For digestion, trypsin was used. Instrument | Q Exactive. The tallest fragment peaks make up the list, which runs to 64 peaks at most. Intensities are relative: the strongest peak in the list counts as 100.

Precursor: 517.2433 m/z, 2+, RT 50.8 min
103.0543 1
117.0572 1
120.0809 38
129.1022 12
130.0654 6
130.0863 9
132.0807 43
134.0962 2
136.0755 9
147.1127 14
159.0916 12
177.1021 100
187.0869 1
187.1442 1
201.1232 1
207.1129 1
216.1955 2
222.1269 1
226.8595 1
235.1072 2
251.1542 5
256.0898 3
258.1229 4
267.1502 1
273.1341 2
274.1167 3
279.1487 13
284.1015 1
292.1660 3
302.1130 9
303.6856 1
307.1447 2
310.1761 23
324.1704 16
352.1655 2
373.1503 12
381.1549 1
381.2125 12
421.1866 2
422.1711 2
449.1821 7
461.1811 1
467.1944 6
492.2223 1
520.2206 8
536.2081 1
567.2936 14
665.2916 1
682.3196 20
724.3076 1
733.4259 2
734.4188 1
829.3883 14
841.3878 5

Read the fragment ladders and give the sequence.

Precursor m/z = 517.2433, charge = 2+, neutral mass = 1032.472 Da.

Series: y; read from: C-terminus; start: water plus a proton (19.018):
y1 147.1127: +128.0949 = K
y2 310.1761: +163.0634 = Y
y3 381.2125: +71.0364 = A
y4 567.2936: +186.0811 = W
y5 682.3196: +115.0260 = D
y6 829.3883: +147.0687 = F
MH+ exceeds the last y ion by 204.09, corresponding to F with the terminal +57.02

Take a proton (1.007) as the start and read the b series from the N-terminus:
b? 352.1655: +351.1582 = a stretch that the mass alone does not identify
b? 467.1944: +115.0289 = D
b? 724.3076: +257.1132 = a gap that could be A + W, or E + Q
From: last b ion; to: whole peptide (MH+ - H2O); difference: 291.16 = a gap that could be K + Y

The peptide comes out as [Carbamidomethyl]-FFDWAYK, calculated mass 1032.471 Da.

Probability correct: 0.85
Annotation:
m/z 120.0809: immonium F
m/z 129.1022: y1-H2O
m/z 130.0863: y1-NH3
m/z 136.0755: immonium Y
m/z 147.1127: y1
m/z 159.0916: immonium W
m/z 177.1021: a1
m/z 207.1129: int. AY-CO
m/z 235.1072: int. AY
m/z 258.1229: int. WA
m/z 274.1167: int. DW-CO
m/z 292.1660: y2-H2O
m/z 302.1130: int. DW
m/z 310.1761: y2
m/z 324.1704: a2
m/z 352.1655: b2
m/z 373.1503: int. DWA
m/z 381.2125: y3
m/z 421.1866: int. WAY
m/z 449.1821: b3-H2O
m/z 467.1944: b3
m/z 520.2206: int. FDWA
m/z 567.2936: y4
m/z 665.2916: y5-NH3
m/z 682.3196: y5
m/z 724.3076: b5
m/z 829.3883: y6